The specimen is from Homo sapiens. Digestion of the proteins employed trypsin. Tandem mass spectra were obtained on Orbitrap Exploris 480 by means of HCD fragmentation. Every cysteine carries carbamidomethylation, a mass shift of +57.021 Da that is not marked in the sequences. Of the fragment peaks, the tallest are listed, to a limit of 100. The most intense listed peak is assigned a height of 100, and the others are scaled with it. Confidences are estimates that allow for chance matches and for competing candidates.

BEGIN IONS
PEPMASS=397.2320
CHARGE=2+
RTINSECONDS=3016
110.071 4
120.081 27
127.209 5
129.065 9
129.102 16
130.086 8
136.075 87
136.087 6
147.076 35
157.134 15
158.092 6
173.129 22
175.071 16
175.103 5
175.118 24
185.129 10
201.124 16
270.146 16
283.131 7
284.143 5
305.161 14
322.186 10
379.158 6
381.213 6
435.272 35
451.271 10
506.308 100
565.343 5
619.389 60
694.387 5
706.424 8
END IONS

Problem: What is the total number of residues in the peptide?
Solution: The peptide has 7 residues.

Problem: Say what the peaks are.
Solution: 120.081 immonium F | 147.076 a2 | 157.134 internal LA-CO | 158.092 y1-NH3 | 173.129 internal SL-CO | 175.071 b2 | 175.118 y1 | 185.129 internal LA | 201.124 internal SL | 270.146 b3-H2O | 305.161 y2-NH3 | 322.186 y2 | 435.272 y3 | 506.308 y4 | 619.389 y5 | 706.424 y6

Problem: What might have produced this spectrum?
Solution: SSLALFR
Estimated confidence: 0.99